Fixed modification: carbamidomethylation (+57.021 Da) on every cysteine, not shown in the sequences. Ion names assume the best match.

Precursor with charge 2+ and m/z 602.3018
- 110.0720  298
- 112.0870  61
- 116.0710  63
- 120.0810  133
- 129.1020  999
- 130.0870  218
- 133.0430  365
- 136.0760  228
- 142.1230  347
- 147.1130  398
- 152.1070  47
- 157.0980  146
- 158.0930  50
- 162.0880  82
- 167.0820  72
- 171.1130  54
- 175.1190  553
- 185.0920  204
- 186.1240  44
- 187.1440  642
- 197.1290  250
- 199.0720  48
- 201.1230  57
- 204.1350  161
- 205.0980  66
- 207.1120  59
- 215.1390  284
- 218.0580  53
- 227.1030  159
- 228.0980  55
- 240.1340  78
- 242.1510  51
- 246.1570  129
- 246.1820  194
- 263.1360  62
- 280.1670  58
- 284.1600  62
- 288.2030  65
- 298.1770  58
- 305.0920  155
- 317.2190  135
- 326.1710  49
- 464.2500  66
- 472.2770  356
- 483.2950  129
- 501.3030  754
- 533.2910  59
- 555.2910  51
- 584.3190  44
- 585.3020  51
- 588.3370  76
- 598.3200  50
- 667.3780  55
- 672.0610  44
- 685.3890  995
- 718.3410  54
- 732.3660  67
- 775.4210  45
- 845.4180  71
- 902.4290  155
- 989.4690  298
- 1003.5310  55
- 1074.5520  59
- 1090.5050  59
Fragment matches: 147.1130 [y1+ +K], 204.1350 [y2+ +G], 317.2190 [y3+ +L], 501.3030 [y5+ +PS], 588.3370 [y6+ +S], 685.3890 [y7+ +P], 845.4180 [y8+ +C], 902.4290 [y9+ +G], 989.4690 [y10+ +S], 1090.5050 [y11+ +T], 215.1390 [b2+ +IT], 129.1020 [y1-H2O+], 130.0870 [y1-NH3+], 186.1240 [y2-H2O+], 483.2950 [y5-H2O+], 667.3780 [y7-H2O+], 197.1290 [b2-H2O+], 284.1600 [b3-H2O+], 187.1440 [a2+], 157.0980 [internal-PS-CO], 167.0820 [internal-PS-H2O], 171.1130 [internal-LG], 185.0920 [internal-PS], 201.1230 [internal-SL], 218.0580 [internal-GC], 280.1670 [internal-PSL-H2O], 298.1770 [internal-PSL], 305.0920 [internal-SGC], 133.0430 [imm(C(cam))]
Possible sequences:
1. ITSGCPSPSLGK	good, 90%
Modified residues: only the fixed ones
Chemical formula: C50H86N14O18S
Theoretical neutral mass: 1202.5965 Da
Explained intensity: 64%
Bonds covered: 10 of 11
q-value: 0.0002

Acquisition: Organism of origin: Neurospora crassa. Experimental condition: strain: FGSC 2489; genotype: wild type; medium: Vogel's salts, pre-grown on 2% sucrose; treatment: D-galacturonic acid + L-rhamnose; dose: 1 mM each; time: 2 minute. Digestion enzyme: trypsin. MS instrument: Q Exactive.